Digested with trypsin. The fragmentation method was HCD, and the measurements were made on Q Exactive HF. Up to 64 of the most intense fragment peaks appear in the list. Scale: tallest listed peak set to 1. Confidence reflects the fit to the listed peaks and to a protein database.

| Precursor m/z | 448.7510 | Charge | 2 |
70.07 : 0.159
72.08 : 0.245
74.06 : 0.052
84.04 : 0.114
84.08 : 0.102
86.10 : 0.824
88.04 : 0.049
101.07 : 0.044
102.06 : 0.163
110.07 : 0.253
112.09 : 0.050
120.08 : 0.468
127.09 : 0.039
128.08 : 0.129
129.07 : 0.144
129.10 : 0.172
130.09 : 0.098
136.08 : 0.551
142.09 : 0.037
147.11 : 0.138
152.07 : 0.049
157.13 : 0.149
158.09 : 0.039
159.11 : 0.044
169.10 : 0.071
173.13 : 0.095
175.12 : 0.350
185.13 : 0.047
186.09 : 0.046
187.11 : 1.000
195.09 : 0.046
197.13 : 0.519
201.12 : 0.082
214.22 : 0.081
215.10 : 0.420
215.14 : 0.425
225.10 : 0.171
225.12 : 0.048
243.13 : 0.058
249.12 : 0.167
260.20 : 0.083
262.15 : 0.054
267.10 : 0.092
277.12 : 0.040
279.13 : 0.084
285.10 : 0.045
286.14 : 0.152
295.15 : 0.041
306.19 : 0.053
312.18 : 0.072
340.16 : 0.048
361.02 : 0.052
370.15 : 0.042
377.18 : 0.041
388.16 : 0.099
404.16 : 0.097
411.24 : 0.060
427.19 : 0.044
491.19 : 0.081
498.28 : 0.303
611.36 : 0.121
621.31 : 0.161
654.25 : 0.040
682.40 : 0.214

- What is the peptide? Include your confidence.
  {"DVALSVHR": "confident"}

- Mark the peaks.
  imm V = 72.08 | imm L/I = 86.10 | a1 = 88.04 | imm H = 110.07 | imm R-NH3 = 112.09 | int(AL-CO) = 157.13 | y1-NH3 = 158.09 | int(LS-CO) = 173.13 | y1 = 175.12 | int(AL) = 185.13 | a2 = 187.11 | int(LS) = 201.12 | b2 = 215.10 | b3 = 286.14 | y2-NH3 = 295.15 | y5 2+ = 306.19 | y2 = 312.18 | y3 = 411.24 | y4 = 498.28 | y5 = 611.36 | y6 = 682.40